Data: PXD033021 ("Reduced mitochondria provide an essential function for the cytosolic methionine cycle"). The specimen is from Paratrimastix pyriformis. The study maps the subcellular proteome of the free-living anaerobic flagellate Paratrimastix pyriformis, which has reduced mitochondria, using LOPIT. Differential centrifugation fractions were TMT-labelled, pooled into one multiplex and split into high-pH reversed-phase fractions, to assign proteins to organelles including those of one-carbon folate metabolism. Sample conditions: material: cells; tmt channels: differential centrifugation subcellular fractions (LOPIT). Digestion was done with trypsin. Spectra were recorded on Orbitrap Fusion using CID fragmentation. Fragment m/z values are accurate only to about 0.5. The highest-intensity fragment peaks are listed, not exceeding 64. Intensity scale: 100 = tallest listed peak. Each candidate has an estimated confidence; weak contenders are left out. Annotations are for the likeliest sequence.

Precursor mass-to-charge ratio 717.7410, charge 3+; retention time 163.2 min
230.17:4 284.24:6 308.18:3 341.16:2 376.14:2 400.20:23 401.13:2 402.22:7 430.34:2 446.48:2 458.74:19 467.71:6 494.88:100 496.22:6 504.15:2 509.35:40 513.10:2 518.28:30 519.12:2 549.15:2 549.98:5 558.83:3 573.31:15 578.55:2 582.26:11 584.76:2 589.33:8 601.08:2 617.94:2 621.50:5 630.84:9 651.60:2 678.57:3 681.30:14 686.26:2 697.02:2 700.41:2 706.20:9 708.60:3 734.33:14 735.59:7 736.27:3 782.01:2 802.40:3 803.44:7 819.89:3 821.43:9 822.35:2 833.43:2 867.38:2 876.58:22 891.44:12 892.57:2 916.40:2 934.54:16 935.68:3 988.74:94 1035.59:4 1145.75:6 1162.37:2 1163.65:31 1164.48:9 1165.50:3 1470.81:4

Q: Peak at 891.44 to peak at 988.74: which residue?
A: The step is 97.30; proline (P) has residue mass 97.05 and matches it.

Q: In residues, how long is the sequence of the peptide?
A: Number of residues: 17.

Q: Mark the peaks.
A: [(400.20, "y3"), (681.30, "y6"), (891.44, "y8"), (988.74, "y9"), (494.88, "y9(2+)"), (558.83, "y10(2+)"), (621.50, "b3"), (734.33, "b4"), (821.43, "b5"), (934.54, "b6"), (1035.59, "b7"), (518.28, "b7(2+)"), (1163.65, "b8"), (582.26, "b8(2+)"), (630.84, "b9(2+)"), (1470.81, "b11"), (736.27, "b11(2+)"), (819.89, "b13(2+)"), (876.58, "b14(2+)"), (803.44, "b5-H2O"), (1145.75, "b8-H2O"), (573.31, "b8-H2O(2+)"), (401.13, "y3+i"), (822.35, "b5+i"), (892.57, "y8+i"), (935.68, "b6+i"), (1164.48, "b8+i")]

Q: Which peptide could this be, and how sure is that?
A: [TMT6plex]-DIYISLTQPPLPAIPFH (99%)

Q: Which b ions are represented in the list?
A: b3, b4, b5, b6, b7, b8, b9, b11, b13 and b14.

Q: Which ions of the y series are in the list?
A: y3, y6, y8, y9 and y10.

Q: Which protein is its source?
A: EXPERA domain-containing protein (PAPYR_5629, A0ABQ8UPM5), residues 46 to 62.